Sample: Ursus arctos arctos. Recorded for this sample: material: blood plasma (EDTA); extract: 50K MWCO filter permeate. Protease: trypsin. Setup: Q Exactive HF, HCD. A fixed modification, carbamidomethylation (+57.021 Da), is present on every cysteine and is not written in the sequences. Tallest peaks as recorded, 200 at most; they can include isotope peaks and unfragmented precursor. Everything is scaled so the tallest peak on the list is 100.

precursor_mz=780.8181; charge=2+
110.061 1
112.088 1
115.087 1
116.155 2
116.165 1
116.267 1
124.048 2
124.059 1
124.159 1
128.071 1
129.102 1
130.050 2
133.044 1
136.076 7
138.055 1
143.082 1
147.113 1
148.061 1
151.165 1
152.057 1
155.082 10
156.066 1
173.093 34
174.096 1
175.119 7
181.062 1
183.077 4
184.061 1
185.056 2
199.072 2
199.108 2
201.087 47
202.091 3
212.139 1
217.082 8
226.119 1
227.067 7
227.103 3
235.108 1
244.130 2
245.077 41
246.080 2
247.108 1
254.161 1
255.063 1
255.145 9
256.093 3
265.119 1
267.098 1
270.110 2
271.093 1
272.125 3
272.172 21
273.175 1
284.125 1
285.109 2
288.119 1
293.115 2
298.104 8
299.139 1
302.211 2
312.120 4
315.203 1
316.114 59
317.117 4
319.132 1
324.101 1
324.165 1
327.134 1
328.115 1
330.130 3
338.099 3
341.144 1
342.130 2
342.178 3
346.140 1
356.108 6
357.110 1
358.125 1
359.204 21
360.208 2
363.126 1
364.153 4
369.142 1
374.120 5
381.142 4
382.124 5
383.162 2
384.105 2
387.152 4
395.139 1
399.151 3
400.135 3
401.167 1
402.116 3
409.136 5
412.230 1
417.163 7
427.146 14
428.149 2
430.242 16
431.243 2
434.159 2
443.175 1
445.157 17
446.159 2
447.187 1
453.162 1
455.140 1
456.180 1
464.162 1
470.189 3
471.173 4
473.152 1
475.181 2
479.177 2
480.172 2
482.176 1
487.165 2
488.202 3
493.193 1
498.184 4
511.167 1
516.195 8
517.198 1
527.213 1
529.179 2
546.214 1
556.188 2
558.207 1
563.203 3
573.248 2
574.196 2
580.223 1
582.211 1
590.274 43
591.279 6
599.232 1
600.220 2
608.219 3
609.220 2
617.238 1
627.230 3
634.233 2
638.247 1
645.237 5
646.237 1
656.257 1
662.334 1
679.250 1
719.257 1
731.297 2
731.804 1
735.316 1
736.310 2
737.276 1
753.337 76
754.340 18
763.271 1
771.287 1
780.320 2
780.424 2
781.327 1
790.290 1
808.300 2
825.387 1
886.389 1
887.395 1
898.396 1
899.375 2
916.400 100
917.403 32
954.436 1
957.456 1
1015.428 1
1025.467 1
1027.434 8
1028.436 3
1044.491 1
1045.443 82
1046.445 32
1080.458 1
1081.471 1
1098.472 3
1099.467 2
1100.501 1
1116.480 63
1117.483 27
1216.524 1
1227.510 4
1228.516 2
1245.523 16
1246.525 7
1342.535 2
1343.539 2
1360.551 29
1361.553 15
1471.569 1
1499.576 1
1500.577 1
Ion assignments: 112.088 imm. R-NH3, 133.044 imm. C(cam), 136.076 imm. Y, 173.093 a2, 174.096 a2 iso1, 175.119 y1, 183.077 b2-H2O, 201.087 b2, 202.091 b2 iso1, 217.082 ED-CO internal, 227.067 ED-H2O internal, 245.077 ED internal, 246.080 ED internal iso1, 254.161 y2-H2O, 255.145 y2-NH3, 265.119 EY-CO internal, 272.172 y2, 273.175 y2 iso1, 288.119 a3, 293.115 EY internal, 298.104 b3-H2O, 299.139 YY-CO internal, 312.120 EAE-H2O internal, 316.114 b3, 317.117 b3 iso1, 324.101 YC internal, 327.134 YY internal, 330.130 EAE internal, 342.178 y3-NH3, 346.140 AEY-H2O internal, 356.108 EDE-H2O internal, 357.110 EDE-H2O internal iso1, 359.204 y3, 360.208 y3 iso1, 364.153 AEY internal, 374.120 EDE internal, 395.139 YCA internal, 412.230 y4-H2O, 417.163 a4, 427.146 b4-H2O, 428.149 b4-H2O iso1, 430.242 y4, 431.243 y4 iso1, 445.157 b4, 446.159 b4 iso1, 456.180 EYY internal, 487.165 YYC internal, 488.202 a5, 493.193 EAEY internal, 498.184 b5-H2O, 516.195 b5, 517.198 b5 iso1, 527.213 AEYY internal, 573.248 y5-NH3, 590.274 y5, 591.279 y5 iso1, 627.230 b6-H2O, 645.237 b6, 646.237 b6 iso1, 736.310 y6-NH3, 753.337 y6, 754.340 y6 iso1, 790.290 b7-H2O, 808.300 b7, 898.396 y7-H2O, 899.375 y7-NH3, 916.400 y7, 917.403 y7 iso1, 1027.434 y8-H2O, 1028.436 y8-H2O iso1, 1045.443 y8, 1046.445 y8 iso1, 1098.472 y9-H2O, 1099.467 y9-H2O iso1, 1116.480 y9, 1117.483 y9 iso1, 1227.510 y10-H2O, 1228.516 y10-H2O iso1, 1245.523 y10, 1246.525 y10 iso1, 1342.535 y11-H2O, 1343.539 y11-H2O iso1, 1360.551 y11, 1361.553 y11 iso1, 1471.569 y12-H2O
Best hit: AEDEAEYYCASPR
Est. probability: 99%
Alternatives: none
Monoisotopic mass: 1559.6198 Da
Mass error: +1.2 ppm
Neutral mass: 1559.622 Da
Termini: one end was not made by the enzyme
Stretches of unproven order: A1-E2